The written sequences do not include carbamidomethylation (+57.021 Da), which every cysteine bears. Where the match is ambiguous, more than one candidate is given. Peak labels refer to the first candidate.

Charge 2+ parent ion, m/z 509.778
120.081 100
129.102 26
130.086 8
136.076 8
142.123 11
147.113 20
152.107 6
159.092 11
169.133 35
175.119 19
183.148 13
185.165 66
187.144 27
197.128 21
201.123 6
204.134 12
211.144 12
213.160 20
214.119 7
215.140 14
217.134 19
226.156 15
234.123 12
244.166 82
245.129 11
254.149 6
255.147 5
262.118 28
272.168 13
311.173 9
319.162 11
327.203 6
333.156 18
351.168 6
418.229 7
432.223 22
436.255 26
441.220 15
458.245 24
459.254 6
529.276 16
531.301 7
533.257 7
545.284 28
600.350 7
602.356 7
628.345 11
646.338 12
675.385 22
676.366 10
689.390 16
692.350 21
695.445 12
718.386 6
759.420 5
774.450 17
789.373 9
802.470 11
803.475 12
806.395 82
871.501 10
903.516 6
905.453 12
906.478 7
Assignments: y1 at 175.12, y3 at 458.25, y4 at 545.28, y5 at 692.35, y6 at 806.40, y7 at 905.45, b2 at 213.16, b3 at 327.20, y3-NH3 at 441.22, y6-NH3 at 789.37, a2 at 185.17, immonium F at 120.08, immonium W at 159.09
Top candidate: LVNFSPWR
Conf.: confident, 99%
Mods: none
Chemical formula: C49H71N13O11
Calculated monoisotopic mass: 1017.5396 Da
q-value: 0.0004

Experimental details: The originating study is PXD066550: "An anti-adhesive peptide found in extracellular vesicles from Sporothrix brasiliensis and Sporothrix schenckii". Sample from Sporothrix sp. The proteins were cleaved with trypsin. How were the spectra acquired? On Orbitrap Exploris 480, using HCD.